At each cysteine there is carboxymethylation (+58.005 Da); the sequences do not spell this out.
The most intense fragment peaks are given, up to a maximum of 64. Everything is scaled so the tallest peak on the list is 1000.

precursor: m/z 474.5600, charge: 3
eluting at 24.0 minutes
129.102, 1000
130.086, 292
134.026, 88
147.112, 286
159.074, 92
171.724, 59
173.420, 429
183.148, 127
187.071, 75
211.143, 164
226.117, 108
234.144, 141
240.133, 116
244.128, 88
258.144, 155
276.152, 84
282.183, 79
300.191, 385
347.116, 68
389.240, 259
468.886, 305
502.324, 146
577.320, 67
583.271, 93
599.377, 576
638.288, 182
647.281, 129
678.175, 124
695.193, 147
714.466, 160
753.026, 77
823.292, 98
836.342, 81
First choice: KECCDKPLLEK
ID confidence: 99%
Modifications: only the fixed ones
Chemical formula: C59H100N14O22S2
Calculated mass: 1420.6578 Da
Mass error: +0.3 ppm
Explained intensity: 74%
Protein: Albumin (ALB, P02769)
Position in protein: 299-309
Organism: Bos taurus
Observed mass: 1420.658 Da
Peptide ends: one end was not made by the enzyme
Residues the ladder does not order: C3-D5
Identified fragments: {"y1-H2O": 129.102, "y1-NH3": 130.086, "y1": 147.112, "int(PL-CO)": 183.148, "int(PL)": 211.143, "b2-H2O": 240.133, "int(DK)": 244.128, "b2": 258.144, "y2": 276.152, "y5²⁺": 300.191, "y3": 389.240, "p-NH3³⁺": 468.886, "y4": 502.324, "y5": 599.377, "b10²⁺": 638.288, "y10²⁺": 647.281, "b5-NH3": 678.175, "b5": 695.193, "b6": 823.292}

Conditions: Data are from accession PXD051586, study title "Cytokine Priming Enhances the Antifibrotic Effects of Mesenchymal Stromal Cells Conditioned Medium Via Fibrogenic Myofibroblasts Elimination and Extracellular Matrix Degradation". Sample organism: Homo sapiens. Recorded for this sample: strain: adipose-derived mesenchymal stromal cells; material: conditioned medium; treatment: none (resting); extract: proteins retained on 3 kDa filter. Protease for the digest: trypsin. Spectra were acquired on Orbitrap Fusion.